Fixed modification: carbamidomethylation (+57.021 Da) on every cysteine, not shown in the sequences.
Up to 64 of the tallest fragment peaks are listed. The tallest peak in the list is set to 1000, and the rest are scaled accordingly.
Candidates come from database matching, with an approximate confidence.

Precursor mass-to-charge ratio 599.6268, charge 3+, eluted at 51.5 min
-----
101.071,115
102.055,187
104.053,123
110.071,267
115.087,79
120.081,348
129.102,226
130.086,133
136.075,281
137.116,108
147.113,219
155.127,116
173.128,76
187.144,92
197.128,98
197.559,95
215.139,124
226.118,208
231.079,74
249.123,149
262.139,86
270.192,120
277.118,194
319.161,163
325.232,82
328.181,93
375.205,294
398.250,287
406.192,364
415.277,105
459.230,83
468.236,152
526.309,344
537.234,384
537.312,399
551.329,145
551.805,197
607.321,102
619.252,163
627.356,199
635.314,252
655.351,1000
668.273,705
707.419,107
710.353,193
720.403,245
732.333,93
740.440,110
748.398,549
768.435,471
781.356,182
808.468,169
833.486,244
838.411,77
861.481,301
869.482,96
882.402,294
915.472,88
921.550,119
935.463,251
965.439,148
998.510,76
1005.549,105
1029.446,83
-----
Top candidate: RLQQELM[Oxidation]TLMMSGDK [very high, 99%]
Modified residues: oxidation on M7; Chemical formula: C73H129N21O25S3; Calculated monoisotopic mass: 1795.8631 Da; Precursor error: -2.5 ppm; Protein match: Ubiquitin-conjugating enzyme E2 C (UBE2C, O00762); Taxon: Homo sapiens; Measured neutral mass: 1795.859 Da
Fragment annotation: {"101.071": "imm Q", "102.055": "imm E", "104.053": "imm M", "129.102": "y1-H2O", "130.086": "y1-NH3", "147.113": "y1", "187.144": "internal TL-CO", "197.128": "internal TL-H2O", "215.139": "internal TL", "262.139": "y2", "270.192": "b2", "319.161": "y3", "328.181": "b5++", "398.250": "b3", "406.192": "y4", "526.309": "b4", "537.234": "y5", "627.356": "a5", "655.351": "b5", "668.273": "y6", "740.440": "a6", "768.435": "b6", "781.356": "y7", "882.402": "y8", "915.472": "b7", "965.439": "y9-CH4SO", "998.510": "b8-H2O", "1029.446": "y9"}
Likely also present: YRDTVLLPQTSFPMK, charge 3, m/z 599.32; its peaks: y3 375.205, b5 635.314, y6 710.353, b6 748.398, y7 838.411, b7 861.481, y8 935.463

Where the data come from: The sample was sourced from Homo sapiens. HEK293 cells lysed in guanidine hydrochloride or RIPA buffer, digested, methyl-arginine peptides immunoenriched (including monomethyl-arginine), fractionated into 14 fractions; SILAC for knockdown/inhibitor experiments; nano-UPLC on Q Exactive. Sample details: strain: HEK293; material: cells; extract: total proteome; method: SILAC labelling; fraction: 14. Enzymatic digestion was performed using trypsin. Fragmentation by HCD.